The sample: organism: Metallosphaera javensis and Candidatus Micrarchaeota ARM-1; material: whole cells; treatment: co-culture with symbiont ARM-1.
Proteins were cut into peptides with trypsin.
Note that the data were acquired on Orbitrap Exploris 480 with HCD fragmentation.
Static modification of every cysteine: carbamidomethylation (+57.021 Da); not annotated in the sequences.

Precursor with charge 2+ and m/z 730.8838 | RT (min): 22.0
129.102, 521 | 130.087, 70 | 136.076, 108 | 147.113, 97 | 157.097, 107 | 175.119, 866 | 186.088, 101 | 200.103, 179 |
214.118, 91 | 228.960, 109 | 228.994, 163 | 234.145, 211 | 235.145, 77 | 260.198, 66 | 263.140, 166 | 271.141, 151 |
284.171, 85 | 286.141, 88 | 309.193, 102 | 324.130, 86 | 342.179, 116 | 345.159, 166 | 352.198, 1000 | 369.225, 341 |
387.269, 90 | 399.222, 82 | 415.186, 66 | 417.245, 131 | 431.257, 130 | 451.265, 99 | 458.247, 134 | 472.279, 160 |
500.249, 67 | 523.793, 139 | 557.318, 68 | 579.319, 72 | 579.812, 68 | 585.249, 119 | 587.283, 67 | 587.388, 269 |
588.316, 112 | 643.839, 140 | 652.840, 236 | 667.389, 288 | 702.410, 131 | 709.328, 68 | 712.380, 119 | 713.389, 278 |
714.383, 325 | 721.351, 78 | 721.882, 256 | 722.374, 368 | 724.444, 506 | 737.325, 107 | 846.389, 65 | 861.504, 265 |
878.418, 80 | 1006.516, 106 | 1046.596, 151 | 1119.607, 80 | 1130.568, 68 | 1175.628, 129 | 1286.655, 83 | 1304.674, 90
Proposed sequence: GVEEGQHHSLVLR [near certain]
Mods: none
Calculated mass: 1459.7532 Da
Precursor mass error: -0.1 ppm
Matched intensity: 47%
Backbone bonds with an ion: 9 of 12
Order not fixed by the main ion series: G1-V2, G5-Q6, S9-L10
Peak assignments:
129.102, 521 <a2> | 130.087, 70 <?> | 136.076, 108 <?> | 147.113, 97 <?> | 157.097, 107 <b2> | 175.119, 866 <y1> | 186.088, 101 <int GQ> | 200.103, 179 <?> |
214.118, 91 <?> | 228.960, 109 <?> | 228.994, 163 <?> | 234.145, 211 <?> | 235.145, 77 <?> | 260.198, 66 <?> | 263.140, 166 <?> | 271.141, 151 <?> |
284.171, 85 <?> | 286.141, 88 <b3> | 309.193, 102 <?> | 324.130, 86 <?> | 342.179, 116 <?> | 345.159, 166 <?> | 352.198, 1000 <?> | 369.225, 341 <?> |
387.269, 90 <y3> | 399.222, 82 <?> | 415.186, 66 <b4> | 417.245, 131 <?> | 431.257, 130 <y7^2> | 451.265, 99 <?> | 458.247, 134 <?> | 472.279, 160 <?> |
500.249, 67 <?> | 523.793, 139 <y9^2> | 557.318, 68 <?> | 579.319, 72 <y10-18^2> | 579.812, 68 <y10-17^2> | 585.249, 119 <?> | 587.283, 67 <b11^2> | 587.388, 269 <y5> |
588.316, 112 <y10^2> | 643.839, 140 <b12^2> | 652.840, 236 <y11^2> | 667.389, 288 <?> | 702.410, 131 <?> | 709.328, 68 <a7> | 712.380, 119 <?> | 713.389, 278 <?> |
714.383, 325 <?> | 721.351, 78 <?> | 721.882, 256 <parent-18^2> | 722.374, 368 <parent-17^2> | 724.444, 506 <y6> | 737.325, 107 <b7> | 846.389, 65 <?> | 861.504, 265 <y7> |
878.418, 80 <?> | 1006.516, 106 <?> | 1046.596, 151 <y9> | 1119.607, 80 <?> | 1130.568, 68 <?> | 1175.628, 129 <y10> | 1286.655, 83 <b12> | 1304.674, 90 <y11>